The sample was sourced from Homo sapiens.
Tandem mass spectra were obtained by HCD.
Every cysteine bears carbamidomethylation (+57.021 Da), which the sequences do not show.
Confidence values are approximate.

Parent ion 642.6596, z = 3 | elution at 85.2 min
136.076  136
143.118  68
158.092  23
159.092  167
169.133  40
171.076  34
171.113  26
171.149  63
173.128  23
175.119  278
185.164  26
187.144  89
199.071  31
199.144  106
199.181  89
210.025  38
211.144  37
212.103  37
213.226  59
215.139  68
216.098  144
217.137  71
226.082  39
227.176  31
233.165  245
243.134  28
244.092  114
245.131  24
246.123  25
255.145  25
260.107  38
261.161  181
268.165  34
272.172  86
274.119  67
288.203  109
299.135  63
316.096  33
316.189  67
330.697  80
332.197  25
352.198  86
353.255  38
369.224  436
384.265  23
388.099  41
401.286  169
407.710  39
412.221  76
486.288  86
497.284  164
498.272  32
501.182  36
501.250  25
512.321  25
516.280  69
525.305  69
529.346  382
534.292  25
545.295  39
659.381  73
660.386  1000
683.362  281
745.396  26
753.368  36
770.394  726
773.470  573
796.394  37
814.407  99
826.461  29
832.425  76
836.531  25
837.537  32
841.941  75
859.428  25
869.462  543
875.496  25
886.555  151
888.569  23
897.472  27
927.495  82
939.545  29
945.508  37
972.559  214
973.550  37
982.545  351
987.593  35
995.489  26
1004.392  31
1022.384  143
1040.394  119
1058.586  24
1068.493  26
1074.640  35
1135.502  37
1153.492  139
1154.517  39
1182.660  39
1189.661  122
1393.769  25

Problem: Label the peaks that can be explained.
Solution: 175.119 [y1], 288.203 [y2], 401.286 [y3], 529.346 [y4], 660.386 [y5], 330.697 [y5^2+], 773.470 [y6], 886.555 [y7], 987.593 [y8], 1074.640 [y9], 1189.661 [y10], 659.381 [y11^2+], 841.941 [y14^2+], 244.092 [b2], 1153.492 [b10], 158.092 [y1-NH3], 384.265 [y3-NH3], 512.321 [y4-NH3], 226.082 [b2-H2O], 1135.502 [b10-H2O], 216.098 [a2], 136.076 [imm(Y)]

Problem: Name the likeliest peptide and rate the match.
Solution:
1) NEDSYKDSTLIMQLLR 0.99

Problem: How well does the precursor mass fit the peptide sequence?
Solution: Referenced to the computed m/z of 642.6594, the error is +0.3 ppm.

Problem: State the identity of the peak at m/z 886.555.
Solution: m/z 886.555 corresponds to y7, i.e. the last 7 residues (LIMQLLR), charge 1+.